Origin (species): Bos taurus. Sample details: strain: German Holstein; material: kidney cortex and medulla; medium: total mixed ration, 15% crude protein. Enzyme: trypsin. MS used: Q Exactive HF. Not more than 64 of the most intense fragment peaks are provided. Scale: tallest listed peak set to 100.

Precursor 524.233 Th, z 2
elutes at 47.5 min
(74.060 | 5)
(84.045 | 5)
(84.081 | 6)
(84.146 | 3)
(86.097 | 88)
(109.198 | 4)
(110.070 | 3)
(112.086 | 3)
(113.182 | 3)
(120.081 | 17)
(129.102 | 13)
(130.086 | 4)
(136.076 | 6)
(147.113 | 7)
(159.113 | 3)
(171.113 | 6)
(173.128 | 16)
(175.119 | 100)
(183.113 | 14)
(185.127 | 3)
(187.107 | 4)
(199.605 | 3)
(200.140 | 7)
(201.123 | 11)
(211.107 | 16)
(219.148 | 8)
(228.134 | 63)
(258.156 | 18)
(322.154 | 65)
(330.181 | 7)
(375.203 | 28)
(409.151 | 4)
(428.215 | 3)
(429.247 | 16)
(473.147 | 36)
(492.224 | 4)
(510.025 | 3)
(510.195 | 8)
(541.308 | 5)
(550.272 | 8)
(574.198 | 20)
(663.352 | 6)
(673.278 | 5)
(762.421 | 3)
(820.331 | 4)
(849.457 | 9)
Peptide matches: {"LNFVTC(+47.98)M(+15.99)R": "90%"}
Modifications: trioxidation on C6 and oxidation on M7; Molecular formula: C42H70N12O15S2; Monoisotopic mass: 1046.4525 Da; Share of listed intensity explained: 78%; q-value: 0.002; Order taken from the database: L1-N2
Ions assigned: 175.119 = y1 +R, 322.154 = y2 +M(+15.99), 473.147 = y3 +C(+47.98), 574.198 = y4 +T, 820.331 = y6 +FV, 228.134 = b2 +LN, 375.203 = b3 +F, 258.156 = y2-CH4SO, 409.151 = y3-CH4SO, 510.195 = y4-CH4SO, 211.107 = b2-NH3, 200.140 = a2, 173.128 = int. VT-CO, 183.113 = int. VT-H2O, 201.123 = int. VT, 74.060 = Imm-T, 86.097 = Imm-L/I, 112.086 = Imm-R-NH3, 120.081 = Imm-F